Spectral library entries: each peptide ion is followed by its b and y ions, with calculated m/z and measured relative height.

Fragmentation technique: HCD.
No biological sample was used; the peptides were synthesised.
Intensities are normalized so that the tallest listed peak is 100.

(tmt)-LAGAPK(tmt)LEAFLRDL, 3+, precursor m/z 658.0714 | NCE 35
* 343.254,75 [b1]
* 414.291,25 [b2]
* 498.834,50 [b6++]
* 542.350,50 [b4]
* 555.376,25 [b7++]
* 619.897,75 [b8++]
* 655.416,100 [b9++]
* 715.932,75 [y10++]
* 728.950,75 [b10++]
* 734.420,50 [y6]
* 779.961,25 [y12++]
* 785.492,25 [b11++]
* 815.480,100 [y13++]
* 863.462,25 [y7]

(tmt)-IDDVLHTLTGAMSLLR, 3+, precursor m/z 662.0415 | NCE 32
* 175.119,13 [y1]
* 458.281,4 [b2]
* 461.763,59 [b6++]
* 512.287,67 [b7++]
* 568.829,10 [b8++]
* 573.308,37 [b3]
* 600.332,26 [y11++]
* 619.360,15 [y5]
* 647.864,6 [b10++]
* 672.377,35 [b4]
* 690.397,5 [y6]
* 747.418,40 [y7]
* 785.461,100 [b5]
* 848.466,74 [y8]
* 922.520,8 [b6]
* 961.550,53 [y9]
* 1062.598,63 [y10]
* 1199.656,8 [y11]

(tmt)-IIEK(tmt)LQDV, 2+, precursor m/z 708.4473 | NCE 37
* 118.086,1 [y1]
* 233.113,1 [y2]
* 343.254,60 [b1]
* 361.172,2 [y3]
* 456.338,26 [b2]
* 471.823,27 [b4++]
* 528.365,26 [b5++]
* 585.381,24 [b3]
* 592.394,38 [b6++]
* 649.908,100 [b7++]
* 831.514,14 [y5]
* 942.639,1 [b4]
* 960.556,13 [y6]
* 1073.640,21 [y7]

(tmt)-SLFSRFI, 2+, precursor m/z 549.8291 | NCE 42
* 132.102,14 [y1]
* 279.170,29 [y2]
* 317.202,52 [b1]
* 410.748,50 [b5++]
* 430.286,100 [b2]
* 435.271,6 [y3]
* 484.282,9 [b6++]
* 522.303,10 [y4]
* 577.355,82 [b3]
* 664.387,37 [b4]
* 669.372,16 [y5]
* 782.456,15 [y6]

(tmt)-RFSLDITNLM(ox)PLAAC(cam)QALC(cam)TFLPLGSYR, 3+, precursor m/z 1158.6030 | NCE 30
* 175.119,8 [y1]
* 338.182,3 [y2]
* 424.745,17 [b5++]
* 425.214,3 [y3]
* 482.236,10 [y4]
* 531.811,3 [b7++]
* 588.832,24 [b8++]
* 595.320,3 [y5]
* 645.374,37 [b9++]
* 692.373,100 [y6]
* 718.892,79 [b10++]
* 767.418,7 [b11++]
* 805.457,26 [y7]
* 823.961,33 [b12++]
* 848.483,22 [b5]
* 859.479,31 [b13++]
* 894.998,18 [b14++]
* 952.525,25 [y8]
* 961.567,11 [b6]
* 975.013,14 [b15++]
* 1019.516,15 [y18++]
* 1039.042,21 [b16++]
* 1053.573,27 [y9]
* 1074.561,31 [b17++]
* 1131.103,20 [b18++]
* 1176.657,11 [b8]
* 1211.118,9 [b19++]
* 1213.603,52 [y10]
* 1261.642,12 [b20++]
* 1289.741,20 [b9]
* 1313.663,3 [y23++]
* 1326.688,37 [y11]
* 1335.176,12 [b21++]
* 1391.718,15 [b22++]
* 1397.725,27 [y12]
* 1436.777,33 [b10]
* 1525.783,10 [y13]
* 1685.814,13 [y14]
* 1717.951,3 [b13]
* 1756.851,13 [y15]
* 1827.888,7 [y16]

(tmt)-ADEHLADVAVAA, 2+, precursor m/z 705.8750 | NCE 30
* 161.092,1 [y2]
* 416.234,1 [b2]
* 433.740,7 [y9++]
* 491.246,52 [b7++]
* 540.780,48 [b8++]
* 545.277,1 [b3]
* 576.298,100 [b9++]
* 625.833,23 [b10++]
* 661.351,8 [b11++]
* 682.336,3 [b4]
* 795.420,2 [b5]
* 866.457,1 [b6]
* 981.484,2 [b7]
* 1080.552,2 [b8]
* 1151.589,2 [b9]

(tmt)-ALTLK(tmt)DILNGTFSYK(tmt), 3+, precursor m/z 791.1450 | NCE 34
* 376.276,20 [y1]
* 550.858,100 [b6++]
* 607.400,40 [b7++]
* 663.942,40 [b8++]
* 720.963,40 [b9++]
* 773.440,20 [y4]
* 931.509,20 [y6]

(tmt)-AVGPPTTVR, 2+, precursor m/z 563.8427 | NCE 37
* 175.119,57 [y1]
* 274.187,7 [y2]
* 301.207,63 [b1]
* 335.698,2 [y6++]
* 375.235,6 [y3]
* 400.276,41 [b2]
* 457.297,100 [b3]
* 476.283,1 [y4]
* 554.350,12 [b4]
* 573.336,8 [y5]
* 670.388,28 [y6]
* 727.410,58 [y7]
* 752.450,21 [b6]
* 826.478,50 [y8]
* 853.498,30 [b7]

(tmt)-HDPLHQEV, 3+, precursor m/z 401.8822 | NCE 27
* 118.086,29 [y1]
* 184.118,60 [b1++]
* 241.632,92 [b2++]
* 290.158,11 [b3++]
* 361.695,19 [y6++]
* 367.229,72 [b1]
* 415.230,77 [b5++]
* 479.259,69 [b6++]
* 482.256,100 [b2]
* 512.246,15 [y4]
* 543.780,57 [b7++]
* 579.309,10 [b3]
* 692.393,67 [b4]
* 722.383,22 [y6]
* 829.452,11 [b5]